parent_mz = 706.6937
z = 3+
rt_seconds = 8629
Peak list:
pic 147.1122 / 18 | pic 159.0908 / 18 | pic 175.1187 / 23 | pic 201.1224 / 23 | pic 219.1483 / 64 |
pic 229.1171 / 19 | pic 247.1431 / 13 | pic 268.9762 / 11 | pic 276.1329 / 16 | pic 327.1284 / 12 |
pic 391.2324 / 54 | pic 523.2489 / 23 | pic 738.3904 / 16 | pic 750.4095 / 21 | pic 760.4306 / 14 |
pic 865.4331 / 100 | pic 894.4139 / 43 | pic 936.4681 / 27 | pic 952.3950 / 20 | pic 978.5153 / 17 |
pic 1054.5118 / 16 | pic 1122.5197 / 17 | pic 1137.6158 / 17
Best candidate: VFPPDNVWNALDGSSKPFK (0.90)
Modified residues: none
Elemental formula: C99H144N24O28
Cleavages seen: 6 of 18
Protein match: Arrestin-related trafficking adapter 10 (ART10, P18634)
Protein positions: 86-104
Measured neutral mass: 2117.059 Da
Order not shown by the fragments: V1-F2, P3-A10, G13-K16, P17-F18
Peak assignments: y1 at 147.1122, imm(W) at 159.0908, int. LD-CO at 201.1224, a2 at 219.1483, int. LD at 229.1171, b2 at 247.1431, int. PDN at 327.1284, y3 at 391.2324, int. PPDNV at 523.2489, y7 at 750.4095, y8 at 865.4331, y17^2+ at 936.4681, y9 at 978.5153, b10-H2O at 1122.5197

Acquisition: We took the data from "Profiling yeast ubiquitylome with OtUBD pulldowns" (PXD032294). organism=Saccharomyces cerevisiae. The sample: material: whole cell lysate, affinity pulldown eluate; medium: YPD; time: mid-exponential phase. The sample was digested using trypsin. Data were collected on Q Exactive.